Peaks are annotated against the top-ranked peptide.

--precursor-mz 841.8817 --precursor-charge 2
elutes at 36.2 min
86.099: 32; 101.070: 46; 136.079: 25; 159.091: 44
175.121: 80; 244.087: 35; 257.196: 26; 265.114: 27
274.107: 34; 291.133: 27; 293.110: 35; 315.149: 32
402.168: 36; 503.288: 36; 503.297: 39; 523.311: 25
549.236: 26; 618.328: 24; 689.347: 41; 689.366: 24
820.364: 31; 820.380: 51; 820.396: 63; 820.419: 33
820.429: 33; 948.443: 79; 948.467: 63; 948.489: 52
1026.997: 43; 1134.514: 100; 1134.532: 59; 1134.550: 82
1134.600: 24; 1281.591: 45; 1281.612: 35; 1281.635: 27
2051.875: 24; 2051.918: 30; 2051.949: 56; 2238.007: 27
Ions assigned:
y_1 +R	175.12
y_4 +QLS	503.30
y_5 +D	618.33
y_6 +A	689.37
y_7 +M	820.40
y_8 +Q	948.47
y_9 +W	1134.53
y_10 +F	1281.61
b_3 +TGD	274.11
b_4 +Q	402.17
b_5 +F	549.24
imm. L/I	86.10
imm. W	159.09
Best match: TGDQFWQMADQLSR (very strong)
Modified residues: none
Theoretical neutral mass: 1681.7519 Da
Bond coverage: 9 of 13
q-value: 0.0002
Residues whose order the peaks leave open: T1-D3, Q11-S13

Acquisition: The sample originates from Streptomyces globisporus. Sample conditions: material: mycelium; setting: rhizosphere isolate of wild medicinal plants; medium: ISP-4 broth; time: 3 days growth; extract: intracellular proteins, tryptic digest. The digesting enzyme was trypsin. What were the spectra measured on? TripleTOF 5600.